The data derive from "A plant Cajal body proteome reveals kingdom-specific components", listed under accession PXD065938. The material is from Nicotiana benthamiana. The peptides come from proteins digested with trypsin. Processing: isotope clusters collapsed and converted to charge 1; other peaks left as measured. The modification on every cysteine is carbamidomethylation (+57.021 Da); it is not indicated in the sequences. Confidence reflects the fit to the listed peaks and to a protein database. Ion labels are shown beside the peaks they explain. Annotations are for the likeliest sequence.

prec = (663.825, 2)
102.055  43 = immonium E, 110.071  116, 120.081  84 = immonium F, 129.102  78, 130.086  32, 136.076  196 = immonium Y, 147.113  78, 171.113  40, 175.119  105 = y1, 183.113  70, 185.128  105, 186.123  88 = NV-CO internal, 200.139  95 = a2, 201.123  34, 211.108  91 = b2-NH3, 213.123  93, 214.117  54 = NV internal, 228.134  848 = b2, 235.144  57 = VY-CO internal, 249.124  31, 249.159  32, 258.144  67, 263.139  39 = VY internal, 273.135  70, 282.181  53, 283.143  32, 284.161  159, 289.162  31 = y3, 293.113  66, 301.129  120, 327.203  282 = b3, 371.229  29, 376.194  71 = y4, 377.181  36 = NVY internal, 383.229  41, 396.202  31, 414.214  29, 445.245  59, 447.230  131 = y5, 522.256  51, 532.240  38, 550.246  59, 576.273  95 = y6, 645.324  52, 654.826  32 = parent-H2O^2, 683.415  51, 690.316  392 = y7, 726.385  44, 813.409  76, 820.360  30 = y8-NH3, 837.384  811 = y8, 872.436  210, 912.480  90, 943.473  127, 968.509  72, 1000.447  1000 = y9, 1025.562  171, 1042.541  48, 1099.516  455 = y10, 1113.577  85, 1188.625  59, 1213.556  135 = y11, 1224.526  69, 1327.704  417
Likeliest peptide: INVYFNEASGGR, almost certain, 99%
Molecular formula: C58H87N17O19; Cleavages seen: 10 of 11; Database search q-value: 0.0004; Protein match: Tubulin beta chain (LOC104210380, A0A1U7UXV3); Residues: 50-61; Measured neutral mass: 1325.635 Da; Order taken from the database: none